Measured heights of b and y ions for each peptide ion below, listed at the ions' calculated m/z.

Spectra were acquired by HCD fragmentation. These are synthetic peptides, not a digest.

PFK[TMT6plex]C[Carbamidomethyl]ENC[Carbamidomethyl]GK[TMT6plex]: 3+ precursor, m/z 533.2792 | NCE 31
245.128	16	b2
297.168	12	y3^2
301.697	35	b3^2
354.189	8	y4^2
376.276	52	y1
381.712	21	b4^2
433.297	100	y2
446.233	65	b5^2
498.726	5	y6^2
503.255	40	b6^2
583.270	11	b7^2
593.328	88	y3
602.386	35	b3
677.355	71	y7^2
707.371	69	y4
750.889	46	y8^2
836.413	16	y5
996.444	9	y6
1005.503	5	b6

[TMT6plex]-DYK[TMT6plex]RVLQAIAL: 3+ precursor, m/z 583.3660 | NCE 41
132.102	63	y1
203.139	42	y2
345.197	23	b1
433.263	11	b3^2
508.260	2	b2
511.313	11	b4^2
560.848	7	b5^2
617.390	21	b6^2
681.419	100	b7^2
702.450	9	y10^2
716.937	77	b8^2
773.479	16	b9^2
808.998	3	b10^2
1432.868	2	b8

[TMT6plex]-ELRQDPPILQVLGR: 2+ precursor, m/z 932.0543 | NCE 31
175.119	3	y1
359.213	1	b1
628.398	2	b3
710.411	2	b10^2
752.952	14	y13^2
759.946	3	b11^2
816.488	2	b12^2
844.998	1	b13^2
871.484	92	b5
992.625	100	y9
1688.990	2	b13

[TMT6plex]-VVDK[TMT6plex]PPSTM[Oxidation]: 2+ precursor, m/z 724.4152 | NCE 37
166.053	3	y1
267.101	2	y2
329.239	46	b1
428.307	18	b2
450.800	35	b4^2
451.186	3	y4
499.326	20	b5^2
543.334	100	b3
547.852	3	b6^2
548.238	25	y5
591.368	25	b7^2
641.892	11	b8^2
900.592	16	b4
905.496	8	y6
1020.523	2	y7
1119.592	4	y8

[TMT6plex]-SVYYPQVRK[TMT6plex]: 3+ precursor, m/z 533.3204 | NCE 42
266.692	2	y2^2
316.226	4	y3^2
317.202	36	b1
376.276	49	y1
416.271	67	b2
428.782	18	y5^2
510.314	11	y6^2
532.377	3	y2
579.334	100	b3
591.845	15	y7^2
611.843	4	b8^2
631.445	2	y3
641.379	13	y8^2
742.397	44	b4
759.504	2	y4
856.557	25	y5
967.509	5	b6
1019.620	7	y6
1066.577	1	b7
1182.683	5	y7
1281.752	1	y8

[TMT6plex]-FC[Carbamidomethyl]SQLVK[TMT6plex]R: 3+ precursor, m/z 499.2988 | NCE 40
175.119	100	y1
266.692	3	y2^2
316.226	3	y3^2
372.768	3	y4^2
377.239	19	b1
436.798	2	y5^2
480.314	7	y6^2
532.377	4	y2
537.269	29	b2
560.329	30	y7^2
624.301	25	b3
631.445	4	y3
744.529	5	y4
752.360	47	b4
865.444	24	b5
959.620	8	y6
964.512	16	b6
1119.651	8	y7